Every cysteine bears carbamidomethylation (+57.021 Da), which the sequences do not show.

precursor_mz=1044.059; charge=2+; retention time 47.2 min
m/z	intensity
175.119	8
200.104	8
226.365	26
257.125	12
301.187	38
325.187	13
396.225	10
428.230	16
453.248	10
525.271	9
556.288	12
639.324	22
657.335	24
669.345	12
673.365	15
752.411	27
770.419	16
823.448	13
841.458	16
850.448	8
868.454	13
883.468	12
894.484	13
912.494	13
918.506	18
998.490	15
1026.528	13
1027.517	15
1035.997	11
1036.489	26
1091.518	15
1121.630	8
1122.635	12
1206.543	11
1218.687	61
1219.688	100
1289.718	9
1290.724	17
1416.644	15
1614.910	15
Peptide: AQSVSPVQAPPPGGSAQ[+0.9840]LLPGK (0.75)
Measured neutral mass: 2086.103 Da
Fragment assignments:
200.104  b2
301.187  y3
325.187  int PVQ
396.225  int PVQA
669.345  b7
850.448  b9-H2O
868.454  b9
1122.635  y12
1219.688  y13
1290.724  y14
1614.910  y17

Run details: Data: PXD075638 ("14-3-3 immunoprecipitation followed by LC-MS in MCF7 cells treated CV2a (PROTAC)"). Sample: Homo sapiens. Sample conditions: strain: MCF7; material: cells; extract: pan-14-3-3 immunoprecipitation. The protease used was trypsin. Mass spectrometer Orbitrap Exploris 480, fragmentation HCD.